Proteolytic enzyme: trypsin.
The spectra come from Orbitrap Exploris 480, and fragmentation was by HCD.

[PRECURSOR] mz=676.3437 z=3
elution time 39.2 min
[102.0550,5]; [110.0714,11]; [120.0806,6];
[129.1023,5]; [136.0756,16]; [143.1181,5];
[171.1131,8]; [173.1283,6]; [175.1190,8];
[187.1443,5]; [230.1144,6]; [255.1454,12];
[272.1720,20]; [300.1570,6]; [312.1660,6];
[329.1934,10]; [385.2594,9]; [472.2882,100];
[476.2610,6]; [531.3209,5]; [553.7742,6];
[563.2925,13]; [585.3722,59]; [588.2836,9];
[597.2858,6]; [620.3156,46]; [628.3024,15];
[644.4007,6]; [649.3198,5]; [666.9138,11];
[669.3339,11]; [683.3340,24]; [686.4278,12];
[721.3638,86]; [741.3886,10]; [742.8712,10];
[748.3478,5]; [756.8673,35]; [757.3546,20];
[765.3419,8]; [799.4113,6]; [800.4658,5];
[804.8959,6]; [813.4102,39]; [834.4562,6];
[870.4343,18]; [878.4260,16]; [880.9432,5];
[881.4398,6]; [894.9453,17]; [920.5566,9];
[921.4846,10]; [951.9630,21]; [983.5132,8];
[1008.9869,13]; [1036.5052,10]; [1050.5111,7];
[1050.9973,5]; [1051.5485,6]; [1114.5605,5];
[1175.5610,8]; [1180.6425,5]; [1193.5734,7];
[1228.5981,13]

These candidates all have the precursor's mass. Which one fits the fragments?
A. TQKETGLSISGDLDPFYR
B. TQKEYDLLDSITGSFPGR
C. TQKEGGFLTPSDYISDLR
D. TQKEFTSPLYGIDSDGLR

Answer: B

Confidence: 98%
Explained peaks: 175.1190: y(1), 329.1934: y(3), 476.2610: y(4), 563.2925: y(5), 620.3156: y(6), 721.3638: y(7), 834.4562: y(8), 921.4846: y(9), 1036.5052: y(10), 230.1144: b(2), 765.3419: b(6), 878.4260: b(7), 553.7742: b(9)²⁺, 1193.5734: b(10), 597.2858: b(10)²⁺, 312.1660: y(3)-NH3, 1175.5610: b(10)-H2O, 588.2836: b(10)-H2O²⁺, 102.0550: Imm-E, 120.0806: Imm-F, 136.0756: Imm-Y